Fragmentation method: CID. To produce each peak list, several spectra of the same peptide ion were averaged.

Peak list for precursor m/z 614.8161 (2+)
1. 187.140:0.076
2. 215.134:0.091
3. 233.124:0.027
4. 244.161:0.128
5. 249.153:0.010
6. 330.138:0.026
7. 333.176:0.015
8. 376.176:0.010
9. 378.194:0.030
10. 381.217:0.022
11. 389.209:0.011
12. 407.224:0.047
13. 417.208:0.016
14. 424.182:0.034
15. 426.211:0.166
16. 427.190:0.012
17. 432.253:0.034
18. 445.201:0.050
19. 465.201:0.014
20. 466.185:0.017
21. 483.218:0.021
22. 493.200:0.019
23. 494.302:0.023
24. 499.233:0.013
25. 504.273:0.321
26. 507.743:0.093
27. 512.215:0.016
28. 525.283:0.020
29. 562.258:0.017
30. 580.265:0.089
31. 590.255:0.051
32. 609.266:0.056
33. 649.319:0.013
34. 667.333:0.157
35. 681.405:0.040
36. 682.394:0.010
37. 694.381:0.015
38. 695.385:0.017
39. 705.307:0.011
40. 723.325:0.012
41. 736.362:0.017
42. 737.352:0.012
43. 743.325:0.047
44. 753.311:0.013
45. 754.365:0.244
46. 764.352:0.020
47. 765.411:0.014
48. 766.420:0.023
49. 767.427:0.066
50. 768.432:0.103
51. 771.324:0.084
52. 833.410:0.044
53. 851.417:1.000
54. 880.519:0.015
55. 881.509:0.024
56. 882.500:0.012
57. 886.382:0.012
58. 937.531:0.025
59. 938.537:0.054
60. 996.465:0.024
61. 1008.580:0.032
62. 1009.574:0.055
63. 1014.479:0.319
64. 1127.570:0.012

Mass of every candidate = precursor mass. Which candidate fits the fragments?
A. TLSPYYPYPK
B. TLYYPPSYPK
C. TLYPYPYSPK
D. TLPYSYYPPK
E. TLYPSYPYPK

Candidate E.

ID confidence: confident, 99%
Identified fragments: {"a2": 187.14, "b2": 215.13, "y2": 244.16, "b3": 378.19, "y3-18": 389.21, "y3": 407.22, "y7-18(2+)": 417.21, "YPY internal": 424.18, "y7(2+)": 426.21, "PSYP internal": 445.20, "y8-17(2+)": 499.23, "y4": 504.27, "y8(2+)": 507.74, "y5": 667.33, "PSYPYP internal": 705.31, "y6-18": 736.36, "y6": 754.37, "y7-18": 833.41, "y7": 851.42, "y8-18": 996.47, "y8": 1014.48, "y9": 1127.57}